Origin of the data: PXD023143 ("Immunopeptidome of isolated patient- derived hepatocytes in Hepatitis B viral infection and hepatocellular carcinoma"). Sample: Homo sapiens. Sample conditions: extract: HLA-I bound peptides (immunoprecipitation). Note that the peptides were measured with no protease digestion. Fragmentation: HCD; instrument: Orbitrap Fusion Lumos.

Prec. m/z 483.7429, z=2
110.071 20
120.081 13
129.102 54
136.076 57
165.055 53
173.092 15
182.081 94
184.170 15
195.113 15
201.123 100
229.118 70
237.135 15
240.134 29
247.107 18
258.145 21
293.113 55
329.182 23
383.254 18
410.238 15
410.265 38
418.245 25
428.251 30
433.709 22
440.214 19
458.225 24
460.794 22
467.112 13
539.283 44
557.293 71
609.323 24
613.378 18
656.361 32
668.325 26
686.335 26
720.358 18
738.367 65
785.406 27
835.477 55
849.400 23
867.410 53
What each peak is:
182.081  y1
609.323  y5
738.367  y6
867.410  y7
229.118  b2
557.293  b5
656.361  b6
785.406  b7
293.113  y2-H2O
720.358  y6-H2O
849.400  y7-H2O
539.283  b5-H2O
201.123  a2
240.134  internal EK-H2O
258.145  internal EK
329.182  internal EKA
428.251  internal EKAV
458.225  internal EEKA
136.076  immonium Y
Candidate: VEEKAVEY (confidence 99%)
Mods: none | Formula: C43H67N9O16 | Calculated mass: 965.4706 Da | Matched intensity: 62% | Backbone bonds with an ion: 6 of 7 | Protein: Glutamine--fructose-6-phosphate aminotransferase [isomerizing] 1 (GFPT1, Q06210) | Neutral mass: 965.471 Da | Residues whose order the peaks leave open: K4-A5